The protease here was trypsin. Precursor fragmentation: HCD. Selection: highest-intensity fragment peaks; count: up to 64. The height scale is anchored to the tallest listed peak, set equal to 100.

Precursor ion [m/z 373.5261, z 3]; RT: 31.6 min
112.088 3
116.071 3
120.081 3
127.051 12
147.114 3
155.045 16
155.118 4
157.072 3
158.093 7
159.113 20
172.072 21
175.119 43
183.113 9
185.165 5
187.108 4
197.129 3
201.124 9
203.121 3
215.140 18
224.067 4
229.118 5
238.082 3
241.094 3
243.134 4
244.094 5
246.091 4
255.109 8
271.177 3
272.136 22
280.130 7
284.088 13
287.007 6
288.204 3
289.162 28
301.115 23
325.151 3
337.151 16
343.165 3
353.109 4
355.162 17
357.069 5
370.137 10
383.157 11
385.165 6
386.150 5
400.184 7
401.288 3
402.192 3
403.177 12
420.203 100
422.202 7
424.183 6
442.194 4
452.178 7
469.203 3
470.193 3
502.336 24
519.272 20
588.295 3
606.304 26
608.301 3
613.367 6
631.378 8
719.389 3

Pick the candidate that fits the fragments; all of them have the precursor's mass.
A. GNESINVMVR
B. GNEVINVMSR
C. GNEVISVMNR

The answer is C, GNEVISVMNR. The b and y ion matches total 4 for A, 6 for B and 9 for C.

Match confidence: 99%
Labelled peaks: 175.119 = y1+; 289.162 = y2+; 420.203 = y3+; 519.272 = y4+; 606.304 = y5+; 719.389 = y6+; 172.072 = b2+; 301.115 = b3+; 400.184 = b4+; 158.093 = y1-NH3+; 272.136 = y2-NH3+; 402.192 = y3-H2O+; 403.177 = y3-NH3+; 588.295 = y5-H2O+; 155.045 = b2-NH3+; 284.088 = b3-NH3+; 383.157 = b4-NH3+; 159.113 = internal-SV-CO; 183.113 = internal-IS-H2O; 187.108 = internal-SV; 201.124 = internal-IS; 229.118 = internal-EV; 244.094 = internal-NE; 246.091 = internal-MN; 112.088 = R-NH3 immonium